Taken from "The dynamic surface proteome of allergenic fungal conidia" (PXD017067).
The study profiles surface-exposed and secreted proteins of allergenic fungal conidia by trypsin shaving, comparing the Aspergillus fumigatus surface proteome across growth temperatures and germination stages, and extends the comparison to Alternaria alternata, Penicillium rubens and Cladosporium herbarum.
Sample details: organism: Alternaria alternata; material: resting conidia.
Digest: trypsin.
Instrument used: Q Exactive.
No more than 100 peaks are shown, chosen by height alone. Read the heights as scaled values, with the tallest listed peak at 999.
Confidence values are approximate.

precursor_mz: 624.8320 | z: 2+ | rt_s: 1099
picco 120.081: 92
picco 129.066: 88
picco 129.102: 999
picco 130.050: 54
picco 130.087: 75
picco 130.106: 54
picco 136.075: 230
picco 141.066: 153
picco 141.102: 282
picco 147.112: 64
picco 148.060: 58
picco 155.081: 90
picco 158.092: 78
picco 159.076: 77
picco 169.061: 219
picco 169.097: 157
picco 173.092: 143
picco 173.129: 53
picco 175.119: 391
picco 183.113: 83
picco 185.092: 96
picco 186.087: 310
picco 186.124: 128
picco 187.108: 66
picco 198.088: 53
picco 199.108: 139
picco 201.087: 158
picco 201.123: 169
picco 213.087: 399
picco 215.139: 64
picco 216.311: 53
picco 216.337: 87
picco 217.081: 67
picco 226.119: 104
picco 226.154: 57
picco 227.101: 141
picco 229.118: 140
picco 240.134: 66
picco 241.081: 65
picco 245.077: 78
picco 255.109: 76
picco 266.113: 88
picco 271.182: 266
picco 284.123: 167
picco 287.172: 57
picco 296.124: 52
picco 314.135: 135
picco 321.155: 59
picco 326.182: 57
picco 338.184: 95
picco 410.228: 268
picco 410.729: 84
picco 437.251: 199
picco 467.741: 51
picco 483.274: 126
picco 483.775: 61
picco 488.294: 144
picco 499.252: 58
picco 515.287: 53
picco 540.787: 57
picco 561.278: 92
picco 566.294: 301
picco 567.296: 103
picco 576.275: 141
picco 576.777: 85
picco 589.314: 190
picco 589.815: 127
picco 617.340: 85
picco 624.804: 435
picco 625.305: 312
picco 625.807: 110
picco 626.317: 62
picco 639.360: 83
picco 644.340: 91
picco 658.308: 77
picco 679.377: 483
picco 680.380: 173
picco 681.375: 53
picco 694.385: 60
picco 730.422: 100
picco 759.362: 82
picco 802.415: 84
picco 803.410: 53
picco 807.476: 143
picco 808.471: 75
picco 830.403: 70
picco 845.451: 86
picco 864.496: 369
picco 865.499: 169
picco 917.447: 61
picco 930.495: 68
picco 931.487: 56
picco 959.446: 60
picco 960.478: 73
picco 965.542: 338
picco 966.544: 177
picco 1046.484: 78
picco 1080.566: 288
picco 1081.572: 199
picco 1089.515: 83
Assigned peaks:
y1 +R: 175.119
y2 +Y: 338.184
y3 +V: 437.251
y4 +E: 566.294
y5 +I: 679.377
y6 +K: 807.476
y7 +G: 864.496
y8 +T: 965.542
y8^2: 483.274
y9 +D: 1080.566
y9^2: 540.787
y10^2 +P: 589.314
b2 +AP: 169.097
b3 +D: 284.123
y1-NH3: 158.092
y2-NH3: 321.155
b3-H2O: 266.113
a2: 141.102
int(TGK): 287.172
int(PDT-H2O): 296.124
int(PDT): 314.135
int(PDTGK): 499.252
imm. Y: 136.075
y8^2 13C: 483.775
y4 13C: 567.296
y10^2 13C: 589.815
y5 13C: 680.380
y7 13C: 865.499
y8 13C: 966.544
y9 13C: 1081.572
Hits:
1) APDTGKIEVYR - 99%
PTMs: none
Molecular formula: C55H89N15O18
Calculated monoisotopic mass: 1247.6510 Da
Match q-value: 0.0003
Cleavage: one end was not made by the enzyme